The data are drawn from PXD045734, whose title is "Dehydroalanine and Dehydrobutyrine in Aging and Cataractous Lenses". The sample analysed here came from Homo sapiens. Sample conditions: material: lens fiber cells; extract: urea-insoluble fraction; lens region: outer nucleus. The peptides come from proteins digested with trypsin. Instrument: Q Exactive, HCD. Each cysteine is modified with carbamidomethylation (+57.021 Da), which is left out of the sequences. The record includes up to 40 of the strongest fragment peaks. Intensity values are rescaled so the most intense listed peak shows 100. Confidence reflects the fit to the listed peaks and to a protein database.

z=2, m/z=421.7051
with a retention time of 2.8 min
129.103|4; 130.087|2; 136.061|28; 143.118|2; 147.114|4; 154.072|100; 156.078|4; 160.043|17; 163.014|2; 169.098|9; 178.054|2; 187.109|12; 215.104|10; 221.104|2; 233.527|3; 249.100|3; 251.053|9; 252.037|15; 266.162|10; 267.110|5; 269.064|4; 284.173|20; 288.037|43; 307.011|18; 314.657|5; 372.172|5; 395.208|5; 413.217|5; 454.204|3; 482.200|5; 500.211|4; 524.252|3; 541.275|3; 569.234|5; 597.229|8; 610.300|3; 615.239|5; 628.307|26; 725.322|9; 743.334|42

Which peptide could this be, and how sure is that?
VDSQEHK
Match confidence: almost certain

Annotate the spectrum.
ion	m/z
y6+	743.334
y5+	628.307
y2+	284.173
a2+	187.109
b2+	215.104
y2-H2O+	266.162
y6-H2O+	725.322
y6++	372.172
y5++	314.657
y3+	413.217
y3-H2O+	395.208
int SQEH	482.200
y1+	147.114
y1-H2O+	129.103
y5-H2O+	610.300
y4-NH3+	524.252
y4+	541.275
y1-NH3+	130.087

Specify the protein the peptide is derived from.
Beta-crystallin B2 (CRYBB2, P43320), residues 102 to 108.